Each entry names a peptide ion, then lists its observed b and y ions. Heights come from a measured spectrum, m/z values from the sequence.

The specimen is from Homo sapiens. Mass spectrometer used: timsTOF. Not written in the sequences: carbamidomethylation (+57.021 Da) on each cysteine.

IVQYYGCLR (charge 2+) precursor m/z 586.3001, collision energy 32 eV
- 288.203 | 67 <y2>
- 341.218 | 98 <b3>
- 448.234 | 56 <y3>
- 504.282 | 19 <b4>
- 505.255 | 34 <y4>
- 667.345 | 44 <b5>
- 668.318 | 100 <y5>
- 831.382 | 58 <y6>
- 884.397 | 23 <b7>
- 959.440 | 71 <y7>

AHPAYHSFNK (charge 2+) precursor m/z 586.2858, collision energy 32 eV
- 209.103 | 45 <b2>
- 261.156 | 57 <y2>
- 408.224 | 16 <y3>
- 495.256 | 57 <y4>
- 540.257 | 50 <b5>
- 632.315 | 32 <y5>
- 677.315 | 26 <b6>
- 764.347 | 21 <b7>
- 795.378 | 33 <y6>
- 963.468 | 100 <y8>
- 1025.459 | 27 <b9>

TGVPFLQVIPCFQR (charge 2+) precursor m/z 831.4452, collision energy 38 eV
- 258.145 | 23 <b3>
- 303.178 | 23 <y2>
- 355.198 | 36 <b4>
- 450.246 | 21 <y3>
- 502.266 | 38 <b5>
- 610.277 | 19 <y4>
- 615.350 | 32 <b6>
- 707.329 | 100 <y5>
- 743.409 | 17 <b7>
- 820.413 | 27 <y6>
- 842.477 | 22 <b8>
- 919.482 | 55 <y7>
- 955.561 | 34 <b9>
- 1047.540 | 21 <y8>
- 1052.614 | 21 <b10>
- 1160.625 | 9 <y9>
- 1307.693 | 6 <y10>
- 1404.746 | 9 <y11>

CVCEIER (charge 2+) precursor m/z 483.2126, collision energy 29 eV
- 260.106 | 21 <b2>
- 304.162 | 11 <y2>
- 417.246 | 25 <y3>
- 420.137 | 8 <b3>
- 546.288 | 27 <y4>
- 549.180 | 6 <b4>
- 706.319 | 100 <y5>
- 805.387 | 19 <y6>